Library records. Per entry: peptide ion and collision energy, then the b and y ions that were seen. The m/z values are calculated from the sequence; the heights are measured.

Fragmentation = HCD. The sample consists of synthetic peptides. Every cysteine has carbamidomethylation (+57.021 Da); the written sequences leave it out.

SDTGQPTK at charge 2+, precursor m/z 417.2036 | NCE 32
147.1128:16 y1
203.0663:36 b2
248.1605:13 y2
304.1139:3 b3
316.1741:2 y6(2+)
345.2133:100 y3
473.2718:2 y4
530.2933:29 y5
631.3409:55 y6
746.3679:10 y7

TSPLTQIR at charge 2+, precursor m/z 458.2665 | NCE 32
175.1190:48 y1
189.0870:15 b2
288.2030:7 y2
364.2267:55 y6(2+)
416.2616:9 y3
517.3093:96 y4
630.3933:62 y5
727.4461:100 y6
814.4781:4 y7

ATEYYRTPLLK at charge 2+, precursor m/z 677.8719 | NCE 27
147.1128:68 y1
173.0921:21 b2
260.1969:51 y2
302.1347:12 b3
373.2809:2 y3
443.2087:4 b7(2+)
445.7766:2 y7(2+)
465.1980:5 b4
470.3337:18 y4
491.7351:10 b8(2+)
527.3082:26 y8(2+)
548.2771:14 b9(2+)
571.3813:8 y5
591.8295:43 y9(2+)
604.8192:10 b10(2+)
628.2613:2 b5
642.3533:38 y10(2+)
727.4825:14 y6
784.3624:10 b6
885.4101:22 b7
890.5458:27 y7
1053.6091:26 y8
1095.5470:100 b9
1182.6517:25 y9
1208.6310:93 b10
1283.6995:1 y10

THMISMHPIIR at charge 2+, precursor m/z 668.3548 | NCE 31
175.1190:11 y1
239.1139:100 b2
288.2030:2 y2
370.1544:64 b3
401.2871:1 y3
427.2393:2 y7(2+)
483.2384:10 b4
483.7813:1 y8(2+)
498.3398:28 y4
549.3016:9 y9(2+)
570.2704:4 b5
617.8310:19 y10(2+)
635.3987:19 y5
701.3109:4 b6
766.4393:12 y6
838.3698:5 b7
853.4713:60 y7
966.5554:62 y8
1048.5067:1 b9
1097.5958:93 y9
1161.5907:1 b10

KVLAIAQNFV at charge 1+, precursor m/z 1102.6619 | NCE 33
228.1707:5 b2
265.1547:7 y2
341.2547:24 b3
379.1976:7 y3
412.2918:63 b4
507.2562:6 y4
525.3759:100 b5
578.2933:5 y5
596.4130:61 b6
691.3774:6 y6
724.4716:41 b7
762.4145:5 y7
838.5145:34 b8
985.5829:25 b9

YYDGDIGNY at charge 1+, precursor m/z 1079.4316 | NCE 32
182.0812:7 y1
296.1241:15 y2
327.1339:60 b2
353.1456:18 y3
442.1609:44 b3
466.2296:6 y4
499.1823:20 b4
614.2093:100 b5
727.2933:12 b6
784.3148:8 b7
898.3577:5 b8

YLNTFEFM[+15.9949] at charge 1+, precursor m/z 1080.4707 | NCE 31
166.0532:61 y1
277.1547:45 b2
313.1216:100 y2
391.1976:32 b3
442.1642:8 y3
589.2327:13 y4
639.3137:12 b5
690.2803:4 y5
768.3563:8 b6

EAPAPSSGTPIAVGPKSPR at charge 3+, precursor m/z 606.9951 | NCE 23
201.0870:3 b2
298.1397:2 b3
369.1768:7 b4
511.3113:1 y10(2+)
590.3458:7 y12(2+)
633.8619:8 y13(2+)
677.3779:7 y14(2+)
725.9042:100 y15(2+)
761.4229:9 y16(2+)
809.9492:13 y17(2+)

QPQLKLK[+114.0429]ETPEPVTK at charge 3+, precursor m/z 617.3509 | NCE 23
147.1128:8 y1
248.1605:10 y2
335.6921:19 y6(2+)
354.1772:2 b3
386.2160:12 y7(2+)
444.2816:21 y4
571.8062:26 y9(2+)
573.3243:13 y5
628.3483:21 y10(2+)
670.3770:100 y6
692.3958:50 y11(2+)
708.4403:12 b6
748.9377:28 y12(2+)
771.4247:31 y7
812.9670:22 y13(2+)
900.4673:29 y8